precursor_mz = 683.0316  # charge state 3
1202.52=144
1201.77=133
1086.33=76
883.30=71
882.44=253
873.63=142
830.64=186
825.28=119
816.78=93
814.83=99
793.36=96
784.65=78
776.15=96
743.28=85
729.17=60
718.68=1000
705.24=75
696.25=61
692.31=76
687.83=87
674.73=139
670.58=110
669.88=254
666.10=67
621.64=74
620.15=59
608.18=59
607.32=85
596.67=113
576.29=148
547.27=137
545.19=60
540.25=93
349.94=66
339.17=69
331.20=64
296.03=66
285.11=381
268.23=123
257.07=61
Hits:
1) NGLLVDPHDQQAISDALLK, probability 0.99
Mods: none
Molecular formula: C89H147N25O30
Monoisotopic mass: 2046.0746 Da
Mass error: -0.8 ppm
Share of listed intensity explained: 50%
Bonds covered: 7 of 18
Measured neutral mass: 2046.073 Da
Order not fixed by the main ion series: N1-L3, D9-Q11, A12-K19
What each peak is:
1202.52=144 "n/a"
1201.77=133 "y11"
1086.33=76 "n/a"
883.30=71 "n/a"
882.44=253 "y16++"
873.63=142 "n/a"
830.64=186 "y8"
825.28=119 "y15++"
816.78=93 "y15-H2O++"
814.83=99 "n/a"
793.36=96 "n/a"
784.65=78 "n/a"
776.15=96 "y14++"
743.28=85 "n/a"
729.17=60 "n/a"
718.68=1000 "y13++"
705.24=75 "n/a"
696.25=61 "n/a"
692.31=76 "n/a"
687.83=87 "n/a"
674.73=139 "n/a"
670.58=110 "n/a"
669.88=254 "y12++"
666.10=67 "n/a"
621.64=74 "n/a"
620.15=59 "n/a"
608.18=59 "n/a"
607.32=85 "n/a"
596.67=113 "n/a"
576.29=148 "n/a"
547.27=137 "n/a"
545.19=60 "n/a"
540.25=93 "n/a"
349.94=66 "n/a"
339.17=69 "n/a"
331.20=64 "n/a"
296.03=66 "n/a"
285.11=381 "b3"
268.23=123 "b3-NH3"
257.07=61 "n/a"

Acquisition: Origin (species): Arabidopsis thaliana. Digested with trypsin. Fragment spectra were generated by HCD and measured on Orbitrap Fusion. MS2 resolution: low (0.5 m/z tolerance).